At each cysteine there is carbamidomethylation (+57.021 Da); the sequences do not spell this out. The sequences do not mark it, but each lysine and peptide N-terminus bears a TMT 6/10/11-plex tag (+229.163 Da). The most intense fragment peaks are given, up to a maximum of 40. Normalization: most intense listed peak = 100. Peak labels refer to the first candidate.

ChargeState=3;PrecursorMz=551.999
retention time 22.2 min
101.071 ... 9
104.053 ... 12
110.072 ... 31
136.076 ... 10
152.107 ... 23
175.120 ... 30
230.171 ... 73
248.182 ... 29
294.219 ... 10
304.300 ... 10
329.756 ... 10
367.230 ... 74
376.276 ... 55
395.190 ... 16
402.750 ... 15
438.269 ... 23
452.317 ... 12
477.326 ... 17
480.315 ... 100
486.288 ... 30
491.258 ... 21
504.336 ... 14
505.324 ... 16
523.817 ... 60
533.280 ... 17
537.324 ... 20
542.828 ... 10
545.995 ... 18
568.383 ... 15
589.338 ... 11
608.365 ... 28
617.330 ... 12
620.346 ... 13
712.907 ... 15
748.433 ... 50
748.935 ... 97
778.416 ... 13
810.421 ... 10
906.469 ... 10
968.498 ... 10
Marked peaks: {"104.05": "imm M", "230.17": "intact tag", "294.22": "b1 2+", "376.28": "y1", "477.33": "y2", "523.82": "b6 2+", "546.00": "parent-H2O 3+", "589.34": "b7 2+", "608.37": "y3", "810.42": "y5", "968.50": "y7"}
Putative peptide: KVGTSDMTK
Confidence: 99%
Modifications: only the fixed ones
Molecular formula: C63[13C]12H131N14[15N]3O21S
Bond coverage: 6 of 8
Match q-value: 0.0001
Protein: Cation-independent mannose-6-phosphate receptor (Igf2r, G3V824)
Position in protein: 2197-2205
Precursor neutral mass: 1652.975 Da
Order not shown by the fragments: G3-T4, S5-D6

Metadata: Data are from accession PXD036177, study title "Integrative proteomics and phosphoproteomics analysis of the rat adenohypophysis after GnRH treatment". The sample was prepared from Rattus norvegicus. Conditions of this sample: material: adenohypophysis; multiplexed conditions: negative control and GnRH (gonadorelin) treated. Proteins were proteolysed with trypsin. Acquired on Q Exactive HF with HCD.